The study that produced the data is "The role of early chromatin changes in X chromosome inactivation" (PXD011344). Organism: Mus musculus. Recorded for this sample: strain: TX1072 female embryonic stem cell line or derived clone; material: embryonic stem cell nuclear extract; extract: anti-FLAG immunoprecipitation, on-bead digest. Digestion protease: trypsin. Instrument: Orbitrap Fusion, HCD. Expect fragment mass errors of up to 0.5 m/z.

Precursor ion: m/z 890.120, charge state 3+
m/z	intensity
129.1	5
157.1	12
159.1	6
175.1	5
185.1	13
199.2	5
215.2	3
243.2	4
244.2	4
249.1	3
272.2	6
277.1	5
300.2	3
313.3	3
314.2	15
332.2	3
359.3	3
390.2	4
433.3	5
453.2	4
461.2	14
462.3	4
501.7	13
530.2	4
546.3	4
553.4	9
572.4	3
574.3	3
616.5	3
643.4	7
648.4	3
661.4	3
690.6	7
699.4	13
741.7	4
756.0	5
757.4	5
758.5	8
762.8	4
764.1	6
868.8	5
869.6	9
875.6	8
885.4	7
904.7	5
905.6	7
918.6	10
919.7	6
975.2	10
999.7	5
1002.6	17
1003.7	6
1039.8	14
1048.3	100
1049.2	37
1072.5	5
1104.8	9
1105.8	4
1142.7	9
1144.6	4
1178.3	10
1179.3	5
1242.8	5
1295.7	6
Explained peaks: 359.3 -> y3 +VLK, 553.4 -> y5 +GH, 999.7 -> y17(2+), 1048.3 -> y18(2+) +P, 699.4 -> y18(3+), 1104.8 -> y19(2+) +I, 1178.3 -> y20(2+) +F, 1242.8 -> y21(2+) +E, 185.1 -> b2 +AL, 314.2 -> b3 +E, 461.2 -> b4 +F, 574.3 -> b5 +I, 758.5 -> b7 +PS, 129.1 -> y1-18, 157.1 -> a2, 546.3 -> a5, 643.4 -> a6, 462.3 -> b4 isotope
Rank 1: ALEFIPSDQQNEMVRELDGHVLK
Posterior probability: 90%
PTMs: none
Calculated monoisotopic mass: 2667.3327 Da
Neutral mass: 2667.338 Da